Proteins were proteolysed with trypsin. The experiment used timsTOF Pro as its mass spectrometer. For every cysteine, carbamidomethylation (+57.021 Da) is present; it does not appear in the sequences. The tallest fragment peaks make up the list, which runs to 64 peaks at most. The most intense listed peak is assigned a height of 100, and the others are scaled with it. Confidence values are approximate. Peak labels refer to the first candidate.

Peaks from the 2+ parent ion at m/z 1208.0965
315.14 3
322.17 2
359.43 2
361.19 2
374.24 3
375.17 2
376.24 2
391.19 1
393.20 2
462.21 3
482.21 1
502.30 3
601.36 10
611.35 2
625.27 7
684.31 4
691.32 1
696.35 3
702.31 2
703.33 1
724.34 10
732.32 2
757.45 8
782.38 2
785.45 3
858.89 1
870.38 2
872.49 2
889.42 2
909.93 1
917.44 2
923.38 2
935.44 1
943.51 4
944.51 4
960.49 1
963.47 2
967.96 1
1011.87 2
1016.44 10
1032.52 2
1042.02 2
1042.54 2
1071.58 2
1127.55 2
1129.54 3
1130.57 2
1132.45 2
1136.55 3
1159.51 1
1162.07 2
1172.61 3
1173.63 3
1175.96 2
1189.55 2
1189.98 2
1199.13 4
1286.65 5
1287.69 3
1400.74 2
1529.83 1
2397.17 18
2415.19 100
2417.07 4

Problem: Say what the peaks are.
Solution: 374.24 = y(3), 502.30 = y(4), 601.36 = y(5), 757.45 = y(7), 872.49 = y(8), 943.51 = y(9), 1071.58 = y(10), 1172.61 = y(11), 1286.65 = y(12), 462.21 = b(3), 625.27 = b(4), 724.34 = b(5), 1016.44 = b(7), 1129.54 = b(8), 1032.52 = y(18)-18^2, 870.38 = b(6)-17, 696.35 = a(5), 2415.19 = precursor, 944.51 = y(9) isotope

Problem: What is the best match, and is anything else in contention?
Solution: FWQYVYELNTQADGVVQNIK
Estimated confidence: secure
Other possibilities: none

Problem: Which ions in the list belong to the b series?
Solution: b3, b4, b5, b7 and b8.

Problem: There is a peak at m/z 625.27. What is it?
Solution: The peak at m/z 625.27 is assigned to b(4), which represents the first 4 residues (FWQY), charge 1+.

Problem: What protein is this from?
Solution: Apolipoprotein Eb (apoeb, A0A6P6R6K3, Carassius auratus), residues 38 to 57.

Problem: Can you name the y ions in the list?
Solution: y3, y4, y5, y7, y8, y9, y10, y11 and y12.